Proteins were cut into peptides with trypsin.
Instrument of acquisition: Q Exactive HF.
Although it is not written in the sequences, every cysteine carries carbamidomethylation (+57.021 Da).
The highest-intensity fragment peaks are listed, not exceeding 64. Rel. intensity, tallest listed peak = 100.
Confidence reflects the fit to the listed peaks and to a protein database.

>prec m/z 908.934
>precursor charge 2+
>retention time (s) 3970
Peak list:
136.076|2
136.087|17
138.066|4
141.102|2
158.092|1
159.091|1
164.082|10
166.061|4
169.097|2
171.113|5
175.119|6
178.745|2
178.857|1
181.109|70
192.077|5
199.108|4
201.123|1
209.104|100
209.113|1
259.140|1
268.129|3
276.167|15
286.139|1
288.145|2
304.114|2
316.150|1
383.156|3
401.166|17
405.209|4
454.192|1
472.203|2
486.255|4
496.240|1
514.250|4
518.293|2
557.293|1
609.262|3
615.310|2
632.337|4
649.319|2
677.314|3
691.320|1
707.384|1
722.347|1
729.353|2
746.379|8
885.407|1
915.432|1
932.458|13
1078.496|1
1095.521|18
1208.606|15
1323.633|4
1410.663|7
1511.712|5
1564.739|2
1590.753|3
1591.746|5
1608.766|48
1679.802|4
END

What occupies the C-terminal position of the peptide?
Arginine [R].

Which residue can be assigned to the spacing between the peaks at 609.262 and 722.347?
Gap 113.085: leucine or isoleucine (L/I), residue mass 113.084.

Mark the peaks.
175.119 -> y1 +R, 276.167 -> y2 +T, 405.209 -> y3 +E, 518.293 -> y4 +I, 632.337 -> y5 +N, 746.379 -> y6 +N, 932.458 -> y7 +W, 1095.521 -> y8 +Y, 1208.606 -> y9 +I, 1323.633 -> y10 +D, 1410.663 -> y11 +S, 1511.712 -> y12 +T, 1608.766 -> y13 +P, 1679.802 -> y14 +A, 209.104 -> b2 +HA, 609.262 -> b6, 722.347 -> b7 +I, 885.407 -> b8 +Y, 158.092 -> y1-NH3, 259.140 -> y2-NH3, 615.310 -> y5-NH3, 729.353 -> y6-NH3, 915.432 -> y7-NH3, 1078.496 -> y8-NH3, 1590.753 -> y13-H2O, 1591.746 -> y13-NH3, 288.145 -> b3-H2O, 181.109 -> a2, 141.102 -> internal AP-CO, 169.097 -> internal AP, 171.113 -> internal PT-CO, 199.108 -> internal PT, 268.129 -> internal PTS-H2O, 286.139 -> internal PTS, 304.114 -> internal TSD, 316.150 -> internal SDI, 401.166 -> internal PTSD, 514.250 -> internal PTSDI, 677.314 -> internal PTSDIY, 136.076 -> immonium Y, 159.091 -> immonium W

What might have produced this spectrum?
HAPTSDIYWNNIETR
Probability correct: 0.99

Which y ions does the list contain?
y1, y2, y3, y4, y5, y6, y7, y8, y9, y10, y11, y12, y13 and y14.

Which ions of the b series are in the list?
b2, b6, b7 and b8.

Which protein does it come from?
Transcriptional regulator (ACR79_14045, W8TSD0), residues 92 to 106 (not unique: other genes encoding it, 1).